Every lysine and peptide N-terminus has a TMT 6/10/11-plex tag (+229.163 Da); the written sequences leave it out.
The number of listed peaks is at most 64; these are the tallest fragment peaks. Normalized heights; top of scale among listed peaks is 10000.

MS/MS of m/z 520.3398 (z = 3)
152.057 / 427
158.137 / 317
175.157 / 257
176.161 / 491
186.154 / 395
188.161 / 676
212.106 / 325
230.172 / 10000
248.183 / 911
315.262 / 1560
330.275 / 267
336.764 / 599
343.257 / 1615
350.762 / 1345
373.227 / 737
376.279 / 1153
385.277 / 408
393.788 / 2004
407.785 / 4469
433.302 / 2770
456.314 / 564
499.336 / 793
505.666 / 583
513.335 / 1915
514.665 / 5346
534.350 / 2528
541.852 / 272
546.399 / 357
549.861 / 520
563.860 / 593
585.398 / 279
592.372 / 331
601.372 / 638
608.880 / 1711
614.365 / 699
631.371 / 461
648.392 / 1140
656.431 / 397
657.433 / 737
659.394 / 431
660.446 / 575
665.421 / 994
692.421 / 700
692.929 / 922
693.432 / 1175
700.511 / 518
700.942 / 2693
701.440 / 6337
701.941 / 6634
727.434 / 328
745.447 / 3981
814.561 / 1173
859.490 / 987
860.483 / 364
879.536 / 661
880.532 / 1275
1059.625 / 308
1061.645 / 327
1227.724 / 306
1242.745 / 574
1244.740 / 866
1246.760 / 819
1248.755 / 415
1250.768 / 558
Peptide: IKNPNTGK [0.99]
Modifications: only the fixed ones
Chemical formula: C61[13C]12H126N15[15N]3O18
Precursor error: +10.5 ppm
Cleavages seen: 7 of 7
Observed mass: 1557.998 Da
Marked peaks:
212.106	NP internal
230.172	intact tag
315.262	a1
343.257	b1
350.762	b2²⁺
373.227	y5²⁺
376.279	y1
407.785	b3²⁺
433.302	y2
456.314	b4²⁺
513.335	b5²⁺
514.665	precursor-NH3³⁺
534.350	y3
563.860	b6²⁺
592.372	b7²⁺
608.880	y7²⁺
631.371	y4-NH3
648.392	y4
700.511	b2
727.434	y5-H2O
745.447	y5
814.561	b3
859.490	y6

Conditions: Cleaved with trypsin. Tandem mass spectra were obtained by HCD.